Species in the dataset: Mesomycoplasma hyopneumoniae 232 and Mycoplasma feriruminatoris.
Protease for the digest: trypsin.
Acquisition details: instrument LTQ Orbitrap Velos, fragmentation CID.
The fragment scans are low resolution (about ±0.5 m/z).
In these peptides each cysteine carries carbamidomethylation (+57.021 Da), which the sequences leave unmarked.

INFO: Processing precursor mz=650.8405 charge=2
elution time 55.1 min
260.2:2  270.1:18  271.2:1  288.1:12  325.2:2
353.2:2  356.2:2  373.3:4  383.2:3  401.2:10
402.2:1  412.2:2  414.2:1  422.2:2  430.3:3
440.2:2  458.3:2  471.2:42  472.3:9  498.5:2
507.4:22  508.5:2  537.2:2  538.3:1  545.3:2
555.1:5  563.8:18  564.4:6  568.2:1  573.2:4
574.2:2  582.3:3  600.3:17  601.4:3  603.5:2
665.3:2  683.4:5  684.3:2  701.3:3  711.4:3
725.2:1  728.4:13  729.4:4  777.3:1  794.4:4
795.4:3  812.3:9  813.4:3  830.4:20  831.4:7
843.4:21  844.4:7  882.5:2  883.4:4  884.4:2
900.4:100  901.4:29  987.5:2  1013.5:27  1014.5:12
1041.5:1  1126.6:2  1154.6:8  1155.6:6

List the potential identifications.
SSILGDQEPNIK - 99%

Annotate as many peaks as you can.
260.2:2[n/a]  270.1:18[b3-H2O+]  271.2:1[n/a]  288.1:12[b3+]  325.2:2[n/a]
353.2:2[n/a]  356.2:2[n/a]  373.3:4[a4+]  383.2:3[b4-H2O+]  401.2:10[b4+]
402.2:1[b4+ M+1]  412.2:2[n/a]  414.2:1[n/a]  422.2:2[y7++]  430.3:3[a5+]
440.2:2[n/a]  458.3:2[b5+]  471.2:42[y4+]  472.3:9[y4+ M+1]  498.5:2[n/a]
507.4:22[y9++]  508.5:2[n/a]  537.2:2[n/a]  538.3:1[n/a]  545.3:2[n/a]
555.1:5[n/a]  563.8:18[y10++]  564.4:6[n/a]  568.2:1[n/a]  573.2:4[b6+]
574.2:2[b6+ M+1]  582.3:3[y5-H2O+]  600.3:17[y5+]  601.4:3[y5+ M+1]  603.5:2[n/a]
665.3:2[n/a]  683.4:5[b7-H2O+]  684.3:2[n/a]  701.3:3[b7+]  711.4:3[y6-NH3+]
725.2:1[n/a]  728.4:13[y6+]  729.4:4[y6+ M+1]  777.3:1[n/a]  794.4:4[n/a]
795.4:3[n/a]  812.3:9[b8-H2O+]  813.4:3[n/a]  830.4:20[b8+]  831.4:7[b8+ M+1]
843.4:21[y7+]  844.4:7[y7+ M+1]  882.5:2[n/a]  883.4:4[y8-NH3+]  884.4:2[y8-NH3+ M+1]
900.4:100[y8+]  901.4:29[y8+ M+1]  987.5:2[n/a]  1013.5:27[y9+]  1014.5:12[y9+ M+1]
1041.5:1[b10+]  1126.6:2[n/a]  1154.6:8[b11+]  1155.6:6[b11+ M+1]

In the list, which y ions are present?
y4, y5, y6, y7, y8, y9 and y10.

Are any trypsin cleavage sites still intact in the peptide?
It has none.

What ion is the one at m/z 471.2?
m/z 471.2 is labelled y4+, which refers to the last 4 residues (PNIK), charge 1+.

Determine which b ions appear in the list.
b3, b4, b5, b6, b7, b8, b10 and b11.